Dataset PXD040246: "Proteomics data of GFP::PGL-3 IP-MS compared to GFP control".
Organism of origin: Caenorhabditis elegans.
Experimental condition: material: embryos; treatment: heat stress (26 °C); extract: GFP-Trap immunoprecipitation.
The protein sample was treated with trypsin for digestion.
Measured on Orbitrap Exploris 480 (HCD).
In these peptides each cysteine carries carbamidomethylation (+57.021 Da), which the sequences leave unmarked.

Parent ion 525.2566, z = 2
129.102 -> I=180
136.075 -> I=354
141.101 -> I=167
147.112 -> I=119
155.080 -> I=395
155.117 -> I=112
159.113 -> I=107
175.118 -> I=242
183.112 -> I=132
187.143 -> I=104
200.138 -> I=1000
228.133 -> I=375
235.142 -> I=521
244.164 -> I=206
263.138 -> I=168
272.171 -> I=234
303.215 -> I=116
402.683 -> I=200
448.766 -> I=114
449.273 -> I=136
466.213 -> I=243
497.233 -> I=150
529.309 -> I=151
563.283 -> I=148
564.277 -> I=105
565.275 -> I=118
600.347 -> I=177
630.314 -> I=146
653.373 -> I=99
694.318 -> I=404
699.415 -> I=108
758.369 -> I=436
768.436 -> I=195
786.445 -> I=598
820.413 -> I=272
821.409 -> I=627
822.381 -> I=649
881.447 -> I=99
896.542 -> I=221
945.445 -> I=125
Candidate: NIQEVGM[Oxidation]SR [99%]
Monoisotopic mass: 1048.4971 Da | Share of listed intensity explained: 32% | Backbone bonds with an ion: 5 of 8 | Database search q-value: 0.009 | Taxon: Caenorhabditis elegans | Precursor neutral mass: 1048.499 Da
Assignments: a2 = 200.14 | y7 = 822.38 | y6 = 694.32 | b2 = 228.13 | y4 = 466.21 | y1 = 175.12 | y7-H2O(2+) = 402.68 | y5 = 565.28